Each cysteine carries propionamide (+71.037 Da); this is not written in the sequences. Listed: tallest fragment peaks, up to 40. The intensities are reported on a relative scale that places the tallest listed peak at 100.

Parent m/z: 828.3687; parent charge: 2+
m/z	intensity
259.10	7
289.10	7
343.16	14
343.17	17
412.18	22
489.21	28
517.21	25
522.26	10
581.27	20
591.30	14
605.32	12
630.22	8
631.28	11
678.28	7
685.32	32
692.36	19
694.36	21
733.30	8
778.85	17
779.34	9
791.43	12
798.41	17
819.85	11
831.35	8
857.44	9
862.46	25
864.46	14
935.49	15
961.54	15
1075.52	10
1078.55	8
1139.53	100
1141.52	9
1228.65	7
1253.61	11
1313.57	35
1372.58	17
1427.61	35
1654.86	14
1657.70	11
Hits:
#1 VENCPDELYDIM(ox)K	high, 99%
Modified residues: oxidation on M12 | Chemical formula: C70H110N16O26S2 | Matched intensity: 44% | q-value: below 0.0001 | Protein match: Tyrosine-protein kinase Lyn (LYN, P07948) | Residues: 465-477 | Protein's organism: Homo sapiens | Neutral mass: 1654.723 Da | Stretches of unproven order: V1-E2, P5-E7, D10-K13
Assignments:
259.10	7	unknown
289.10	7	unknown
343.16	14	b3
343.17	17	unknown
412.18	22	unknown
489.21	28	a4
517.21	25	b4
522.26	10	y4
581.27	20	unknown
591.30	14	unknown
605.32	12	unknown
630.22	8	unknown
631.28	11	unknown
678.28	7	unknown
685.32	32	y5
692.36	19	unknown
694.36	21	unknown
733.30	8	unknown
778.85	17	unknown
779.34	9	unknown
791.43	12	unknown
798.41	17	y6
819.85	11	precursor-NH3^2+
831.35	8	unknown
857.44	9	unknown
862.46	25	unknown
864.46	14	unknown
935.49	15	unknown
961.54	15	unknown
1075.52	10	unknown
1078.55	8	unknown
1139.53	100	y9
1141.52	9	unknown
1228.65	7	unknown
1253.61	11	unknown
1313.57	35	y10
1372.58	17	unknown
1427.61	35	y11
1654.86	14	unknown
1657.70	11	unknown

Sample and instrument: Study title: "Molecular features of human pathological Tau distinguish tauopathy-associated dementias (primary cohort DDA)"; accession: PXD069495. Organism of origin: Homo sapiens. Pathological Tau was isolated from post-mortem brains of people with different tauopathies (Alzheimer disease, familial AD, chronic traumatic encephalopathy, corticobasal degeneration, Pick's disease, progressive supranuclear palsy, dementia with Lewy bodies) and healthy controls to map disease-specific post-translational modifications. This subset holds data-dependent acquisition runs of sarkosyl-insoluble Tau fractions from Alzheimer disease and chronic traumatic encephalopathy cases. The sample: material: cerebral cortex; clinical group: Alzheimer disease; extract: sarkosyl-insoluble fraction. enzyme=trypsin. Acquisition was done on timsTOF Pro.